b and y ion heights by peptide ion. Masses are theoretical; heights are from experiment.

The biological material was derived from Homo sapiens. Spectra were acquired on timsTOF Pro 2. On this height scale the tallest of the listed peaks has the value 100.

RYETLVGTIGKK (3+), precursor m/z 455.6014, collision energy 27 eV
275.208 (18) "y2"
320.172 (26) "b2"
332.229 (31) "y3"
381.711 (67) "b6++"
445.313 (20) "y4"
449.214 (17) "b3"
546.361 (63) "y5"
550.262 (81) "b4"
603.382 (100) "y6"
663.346 (90) "b5"
702.451 (46) "y7"
762.414 (19) "b6"
815.535 (34) "y8"
819.436 (19) "b7"

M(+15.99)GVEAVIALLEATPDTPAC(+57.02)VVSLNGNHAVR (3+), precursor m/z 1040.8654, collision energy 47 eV
274.187 (19) "y2"
304.133 (19) "b3"
384.199 (25) "y7++"
433.175 (34) "b4"
484.257 (11) "y9++"
504.212 (49) "b5"
533.791 (32) "y10++"
603.281 (19) "b6"
653.348 (18) "y6"
716.365 (26) "b7"
747.386 (33) "y14++"
767.391 (42) "y7"
787.402 (18) "b8"
797.910 (8) "y15++"
855.423 (8) "y16++"
880.475 (31) "y8"
900.486 (19) "b9"
903.949 (71) "y17++"
954.473 (19) "y18++"
967.507 (24) "y9"
989.992 (19) "y19++"
1013.570 (8) "b10"
1054.513 (45) "y20++"
1111.055 (100) "y21++"
1142.613 (9) "b11"
1165.644 (53) "y11"
1167.597 (19) "y22++"
1203.116 (39) "y23++"
1213.650 (19) "b12"
1259.658 (50) "y24++"
1309.192 (33) "y25++"
1314.697 (23) "b13"
1396.711 (20) "y13"
1409.232 (42) "y27++"
1493.764 (30) "y14"
1594.812 (17) "y15"

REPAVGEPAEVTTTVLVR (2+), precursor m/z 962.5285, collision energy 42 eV
286.151 (57) "b2"
610.331 (100) "b6"
739.373 (24) "b7"
1036.506 (48) "b10"
1371.748 (26) "y13"
1537.786 (29) "b15"

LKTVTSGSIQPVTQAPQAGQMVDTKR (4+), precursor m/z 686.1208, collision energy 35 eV
439.232 (95) "y7++"
467.742 (83) "y8++"
651.335 (46) "y12++"
687.404 (100) "b7"
749.397 (73) "y6"
863.949 (73) "y16++"
934.477 (60) "y8"
1230.626 (78) "y11"
1429.722 (16) "y13"

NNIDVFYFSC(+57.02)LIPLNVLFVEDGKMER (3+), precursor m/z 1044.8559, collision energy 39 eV
342.177 (36) "b3"
457.204 (39) "b4"
556.273 (100) "b5"
703.341 (79) "b6"
866.404 (35) "b7"
1017.032 (61) "y17++"
1134.082 (27) "y19++"
1289.148 (50) "y21++"
1322.677 (44) "y11"
1452.737 (48) "y24++"

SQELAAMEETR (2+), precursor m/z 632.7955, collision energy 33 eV
276.167 (34) "y2"
345.140 (82) "b3"
405.209 (70) "y3"
458.225 (51) "b4"
534.252 (14) "y4"
665.292 (100) "y5"
731.339 (34) "b7"
736.329 (28) "y6"
807.367 (68) "y7"
920.451 (93) "y8"
1049.493 (53) "y9"

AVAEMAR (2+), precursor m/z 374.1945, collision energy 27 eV
246.156 (29) "y2"
377.197 (67) "y3"
502.233 (7) "b5"
506.239 (100) "y4"
573.270 (34) "b6"

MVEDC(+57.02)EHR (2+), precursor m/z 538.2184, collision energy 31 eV
312.178 (100) "y2"
601.251 (44) "y4"
716.278 (27) "y5"
845.321 (59) "y6"
944.389 (11) "y7"

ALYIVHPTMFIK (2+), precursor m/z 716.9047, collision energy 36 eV
348.192 (100) "b3"
407.265 (27) "y3"
461.276 (54) "b4"
538.306 (39) "y4"
560.344 (66) "b5"
639.353 (74) "y5"
697.403 (33) "b6"
736.406 (76) "y6"
873.465 (57) "y7"
972.534 (46) "y8"
1026.544 (27) "b9"
1085.618 (29) "y9"
1173.613 (59) "b10"